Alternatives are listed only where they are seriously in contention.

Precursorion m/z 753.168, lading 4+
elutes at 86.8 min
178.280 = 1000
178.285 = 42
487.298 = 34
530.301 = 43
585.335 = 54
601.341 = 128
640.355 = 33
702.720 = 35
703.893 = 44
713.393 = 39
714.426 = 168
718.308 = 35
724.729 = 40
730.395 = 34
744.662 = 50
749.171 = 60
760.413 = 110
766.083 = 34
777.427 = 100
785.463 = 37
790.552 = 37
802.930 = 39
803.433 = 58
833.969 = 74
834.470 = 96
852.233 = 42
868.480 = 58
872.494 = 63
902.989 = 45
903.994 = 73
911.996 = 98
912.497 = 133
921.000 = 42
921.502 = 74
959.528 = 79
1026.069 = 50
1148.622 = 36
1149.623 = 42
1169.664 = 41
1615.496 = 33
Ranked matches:
1. LIRPEEIAHFVTFLSSPLSSAINGAALR: highly likely
Modified residues: none
Chemical formula: C137H221N37O39
Share of listed intensity explained: 46%
Cleavages seen: 11 of 27
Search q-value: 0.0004
Measured neutral mass: 3008.643 Da
Labelled peaks:
487.30 → y5
530.30 → b9++
585.34 → y12++
601.34 → y6
703.89 → b12++
713.39 → b19+++
714.43 → y7
766.08 → b21+++
777.43 → b13++
785.46 → y8
833.97 → b14++
834.47 → b7-NH3
868.48 → b15-H2O++
872.49 → y9
912.00 → b16-H2O++
912.50 → b16-H2O++ isotope
921.00 → b16++
921.50 → b16++ isotope
959.53 → y10
1026.07 → b18++
1148.62 → b21++
1169.66 → y12

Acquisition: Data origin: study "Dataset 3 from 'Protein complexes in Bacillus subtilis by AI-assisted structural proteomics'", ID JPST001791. Sample organism: Bacillus subtilis subsp. subtilis str. 168. Proteolysis: trypsin. Data acquired on Orbitrap Fusion Lumos.